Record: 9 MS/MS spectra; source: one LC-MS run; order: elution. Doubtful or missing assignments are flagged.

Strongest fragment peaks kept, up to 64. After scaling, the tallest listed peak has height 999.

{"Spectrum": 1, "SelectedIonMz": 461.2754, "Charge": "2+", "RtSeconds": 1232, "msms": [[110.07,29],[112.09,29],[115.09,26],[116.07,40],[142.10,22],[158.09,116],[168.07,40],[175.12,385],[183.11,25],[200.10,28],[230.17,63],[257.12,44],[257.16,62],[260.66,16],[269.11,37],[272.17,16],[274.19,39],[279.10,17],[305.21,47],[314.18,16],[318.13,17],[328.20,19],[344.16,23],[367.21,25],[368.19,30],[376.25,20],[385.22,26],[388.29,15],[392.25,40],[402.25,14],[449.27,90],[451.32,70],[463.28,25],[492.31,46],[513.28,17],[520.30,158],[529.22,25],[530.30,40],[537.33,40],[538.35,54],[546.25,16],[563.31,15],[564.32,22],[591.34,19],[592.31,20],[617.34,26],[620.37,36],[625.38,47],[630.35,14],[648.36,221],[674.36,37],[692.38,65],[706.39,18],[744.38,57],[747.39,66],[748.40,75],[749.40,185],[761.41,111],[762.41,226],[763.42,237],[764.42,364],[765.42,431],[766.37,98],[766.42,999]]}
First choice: (tmtpro)-SAGAGPR picked at isotope +2 (confidence 90%)
Peak labels: 112.09 (Imm-R-NH3), 158.09 (y1-NH3), 175.12 (y1), 272.17 (y2), 305.21 (intact tag), 392.25 (b1), 463.28 (b2), 492.31 (a3), 520.30 (b3), 591.34 (b4), 620.37 (a5), 630.35 (b5-H2O), 648.36 (b5)

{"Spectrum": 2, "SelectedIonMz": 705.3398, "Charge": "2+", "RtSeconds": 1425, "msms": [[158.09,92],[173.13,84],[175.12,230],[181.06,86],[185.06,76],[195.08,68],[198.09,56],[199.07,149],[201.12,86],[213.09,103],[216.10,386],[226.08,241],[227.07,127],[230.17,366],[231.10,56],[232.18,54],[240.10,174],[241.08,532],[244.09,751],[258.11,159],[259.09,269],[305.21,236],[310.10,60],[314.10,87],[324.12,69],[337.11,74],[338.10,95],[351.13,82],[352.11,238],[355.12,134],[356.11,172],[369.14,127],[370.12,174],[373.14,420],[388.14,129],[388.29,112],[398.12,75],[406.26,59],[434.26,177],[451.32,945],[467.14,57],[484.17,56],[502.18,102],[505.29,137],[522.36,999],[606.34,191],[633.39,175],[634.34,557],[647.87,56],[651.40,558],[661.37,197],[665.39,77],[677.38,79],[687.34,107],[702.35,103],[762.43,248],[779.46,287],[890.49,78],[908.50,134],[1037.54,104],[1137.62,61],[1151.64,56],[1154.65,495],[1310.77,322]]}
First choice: NEEEEQEAK(tmtpro) (confidence 99%)
Peak labels: 216.10 (a2), 226.08 (b2-H2O), 227.07 (b2-NH3), 231.10 (internal EE-CO), 240.10 (internal EQ-H2O), 241.08 (internal EE-H2O), 244.09 (b2), 258.11 (internal EQ), 259.09 (internal EE), 305.21 (intact tag), 355.12 (b3-H2O), 356.11 (b3-NH3), 370.12 (internal EEE-H2O), 373.14 (b3), 388.14 (internal EEE), 451.32 (y1), 484.17 (b4-H2O), 502.18 (b4), 522.36 (y2), 633.39 (y3-H2O), 651.40 (y3), 762.43 (y4-NH3), 779.46 (y4), 890.49 (y5-H2O), 908.50 (y5), 1037.54 (y6)

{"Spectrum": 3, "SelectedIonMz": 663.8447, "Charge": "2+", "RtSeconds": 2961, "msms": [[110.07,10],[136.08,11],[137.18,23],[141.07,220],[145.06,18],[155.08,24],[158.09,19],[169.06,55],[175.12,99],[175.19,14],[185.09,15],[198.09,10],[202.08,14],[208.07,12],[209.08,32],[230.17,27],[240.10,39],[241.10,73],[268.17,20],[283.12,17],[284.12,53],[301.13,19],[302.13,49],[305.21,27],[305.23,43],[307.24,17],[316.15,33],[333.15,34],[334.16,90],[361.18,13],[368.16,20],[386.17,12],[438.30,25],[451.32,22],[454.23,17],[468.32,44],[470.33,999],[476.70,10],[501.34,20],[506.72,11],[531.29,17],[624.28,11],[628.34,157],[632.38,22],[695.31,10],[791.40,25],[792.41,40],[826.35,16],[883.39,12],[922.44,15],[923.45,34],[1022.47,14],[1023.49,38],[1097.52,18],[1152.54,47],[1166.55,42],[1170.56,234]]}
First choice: (tmtpro)-PVMAGSSSMR (confidence 75%)
Peak labels: 158.09 (y1-NH3), 175.12 (y1), 305.21 (intact tag), 501.34 (b2), 624.28 (y6), 632.38 (b3), 695.31 (y7), 826.35 (y8)

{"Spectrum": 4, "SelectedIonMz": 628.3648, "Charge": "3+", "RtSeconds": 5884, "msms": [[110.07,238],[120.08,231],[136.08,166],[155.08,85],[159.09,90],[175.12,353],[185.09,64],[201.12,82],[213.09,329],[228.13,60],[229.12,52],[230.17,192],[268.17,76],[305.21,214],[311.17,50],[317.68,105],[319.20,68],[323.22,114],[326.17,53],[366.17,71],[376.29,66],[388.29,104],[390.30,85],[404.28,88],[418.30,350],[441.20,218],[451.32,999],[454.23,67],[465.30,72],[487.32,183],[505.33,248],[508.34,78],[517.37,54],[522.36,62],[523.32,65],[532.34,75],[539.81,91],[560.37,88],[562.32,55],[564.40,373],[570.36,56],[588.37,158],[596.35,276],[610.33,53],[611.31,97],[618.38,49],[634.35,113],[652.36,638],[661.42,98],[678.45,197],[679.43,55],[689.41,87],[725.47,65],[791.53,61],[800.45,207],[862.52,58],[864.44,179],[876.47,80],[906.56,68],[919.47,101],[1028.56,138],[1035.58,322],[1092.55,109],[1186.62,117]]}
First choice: unidentified

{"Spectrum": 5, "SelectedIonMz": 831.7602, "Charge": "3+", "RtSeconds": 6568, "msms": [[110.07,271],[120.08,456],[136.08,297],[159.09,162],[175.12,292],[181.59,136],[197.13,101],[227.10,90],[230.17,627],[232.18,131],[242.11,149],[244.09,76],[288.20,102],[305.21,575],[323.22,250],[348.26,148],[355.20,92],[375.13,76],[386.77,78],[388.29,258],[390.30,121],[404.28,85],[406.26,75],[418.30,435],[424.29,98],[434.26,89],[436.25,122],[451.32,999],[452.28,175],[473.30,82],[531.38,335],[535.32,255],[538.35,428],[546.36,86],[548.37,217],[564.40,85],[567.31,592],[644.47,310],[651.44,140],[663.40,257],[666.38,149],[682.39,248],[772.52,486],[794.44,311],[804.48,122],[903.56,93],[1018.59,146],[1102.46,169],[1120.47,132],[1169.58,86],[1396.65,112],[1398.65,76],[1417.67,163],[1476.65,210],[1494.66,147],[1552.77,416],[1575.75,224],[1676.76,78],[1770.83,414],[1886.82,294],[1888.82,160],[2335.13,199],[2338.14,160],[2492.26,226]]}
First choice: (tmtpro)-FDVQFPENNWINPDK(tmtpro) with a sodium ion in place of a proton (+21.982 Da); the site is not settled (confidence 90%)
Peak labels: 120.08 (Imm-F), 159.09 (Imm-W), 305.21 (intact tag), 424.29 (a1), 451.32 (y1), 452.28 (b1), 567.31 (b2), 663.40 (y3), 666.38 (b3), 794.44 (b4), 1417.67 (b9), 1552.77 (y10)

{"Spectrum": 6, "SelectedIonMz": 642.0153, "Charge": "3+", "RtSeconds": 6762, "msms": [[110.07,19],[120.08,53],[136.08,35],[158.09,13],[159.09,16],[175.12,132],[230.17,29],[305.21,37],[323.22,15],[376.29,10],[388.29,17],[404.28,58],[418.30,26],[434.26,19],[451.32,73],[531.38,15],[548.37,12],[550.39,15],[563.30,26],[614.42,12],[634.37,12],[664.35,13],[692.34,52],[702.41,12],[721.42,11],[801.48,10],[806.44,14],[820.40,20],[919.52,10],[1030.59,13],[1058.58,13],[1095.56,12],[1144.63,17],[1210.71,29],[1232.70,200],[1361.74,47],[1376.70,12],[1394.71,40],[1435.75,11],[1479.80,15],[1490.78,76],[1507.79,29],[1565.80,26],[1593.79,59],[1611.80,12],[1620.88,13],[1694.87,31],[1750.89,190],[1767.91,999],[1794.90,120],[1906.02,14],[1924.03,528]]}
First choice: no reliable match

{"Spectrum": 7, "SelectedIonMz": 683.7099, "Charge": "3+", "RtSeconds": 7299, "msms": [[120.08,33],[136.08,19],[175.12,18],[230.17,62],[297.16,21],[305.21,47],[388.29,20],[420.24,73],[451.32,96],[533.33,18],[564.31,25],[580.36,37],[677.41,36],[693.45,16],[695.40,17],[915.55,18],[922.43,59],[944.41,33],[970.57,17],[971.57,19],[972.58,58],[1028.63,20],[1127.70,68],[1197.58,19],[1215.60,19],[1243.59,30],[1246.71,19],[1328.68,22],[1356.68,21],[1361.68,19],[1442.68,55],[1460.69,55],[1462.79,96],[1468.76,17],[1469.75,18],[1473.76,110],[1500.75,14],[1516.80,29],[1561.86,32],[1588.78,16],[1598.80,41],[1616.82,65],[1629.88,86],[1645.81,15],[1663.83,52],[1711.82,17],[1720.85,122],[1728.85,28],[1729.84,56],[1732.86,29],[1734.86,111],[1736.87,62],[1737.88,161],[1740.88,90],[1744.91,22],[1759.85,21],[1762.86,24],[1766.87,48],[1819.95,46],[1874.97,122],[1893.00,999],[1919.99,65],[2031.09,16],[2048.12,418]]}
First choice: no reliable match

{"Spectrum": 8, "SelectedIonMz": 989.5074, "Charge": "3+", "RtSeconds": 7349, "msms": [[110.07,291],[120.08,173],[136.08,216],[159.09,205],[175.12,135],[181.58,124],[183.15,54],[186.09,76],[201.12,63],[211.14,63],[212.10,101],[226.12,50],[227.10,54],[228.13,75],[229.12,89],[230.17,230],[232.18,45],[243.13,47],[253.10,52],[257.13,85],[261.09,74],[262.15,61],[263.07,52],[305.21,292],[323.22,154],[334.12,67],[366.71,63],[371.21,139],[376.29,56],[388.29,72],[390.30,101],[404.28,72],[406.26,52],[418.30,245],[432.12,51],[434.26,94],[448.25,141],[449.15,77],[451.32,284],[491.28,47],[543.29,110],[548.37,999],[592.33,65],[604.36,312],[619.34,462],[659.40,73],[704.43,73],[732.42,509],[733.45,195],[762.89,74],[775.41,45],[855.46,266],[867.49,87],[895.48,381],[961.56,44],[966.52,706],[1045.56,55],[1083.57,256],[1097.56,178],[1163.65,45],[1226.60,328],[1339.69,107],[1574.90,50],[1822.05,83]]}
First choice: (tmtpro)-EGQLYAMELQGFWM(ox)DIGQPK(tmtpro) picked at isotope +1 (confidence 90%) / (tmtpro)-EGQLYAMELQGFW(ox)MDIGQPK(tmtpro) picked at isotope +1 (confidence 5%)
Peak labels, assuming the first: 120.08 (Imm-F), 136.08 (Imm-Y), 159.09 (Imm-W), 186.09 (internal GQ), 201.12 (internal DI-CO), 226.12 (internal QP), 229.12 (internal DI), 243.13 (internal EL), 261.09 (internal ME), 263.07 (internal M(ox)D), 305.21 (intact tag), 334.12 (internal WM(ox)), 406.26 (a1), 434.26 (b1), 449.15 (internal WM(ox)D), 451.32 (y1), 491.28 (b2), 548.37 (y2), 619.34 (b3), 659.40 (y3-NH3), 704.43 (a4), 732.42 (b4), 733.45 (y4), 867.49 (a5), 895.48 (b5), 961.56 (y6), 966.52 (b6), 1097.56 (b7), 1226.60 (b8), 1339.69 (b9)

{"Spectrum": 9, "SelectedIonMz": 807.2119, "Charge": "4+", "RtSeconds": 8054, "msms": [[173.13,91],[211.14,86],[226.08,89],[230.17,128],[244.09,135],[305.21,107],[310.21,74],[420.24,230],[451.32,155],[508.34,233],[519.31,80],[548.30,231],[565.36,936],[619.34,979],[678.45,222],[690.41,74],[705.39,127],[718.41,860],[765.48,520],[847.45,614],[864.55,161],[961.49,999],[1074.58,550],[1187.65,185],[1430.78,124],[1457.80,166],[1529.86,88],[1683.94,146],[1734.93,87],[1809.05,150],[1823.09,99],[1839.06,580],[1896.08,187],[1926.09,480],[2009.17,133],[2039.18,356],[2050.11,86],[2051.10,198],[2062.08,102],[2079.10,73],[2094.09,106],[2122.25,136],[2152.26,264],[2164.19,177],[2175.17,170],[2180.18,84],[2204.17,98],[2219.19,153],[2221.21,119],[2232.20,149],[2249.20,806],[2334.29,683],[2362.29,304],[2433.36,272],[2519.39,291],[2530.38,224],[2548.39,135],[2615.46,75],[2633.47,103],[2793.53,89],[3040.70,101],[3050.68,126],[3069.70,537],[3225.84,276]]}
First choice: no peptide assigned

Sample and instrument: Organism: Mus musculus. Recorded for this sample: material: chondrocytes; extract: total protein (unenriched); fraction: 07. Digested with trypsin. The experiment used Orbitrap Fusion Lumos as its mass spectrometer.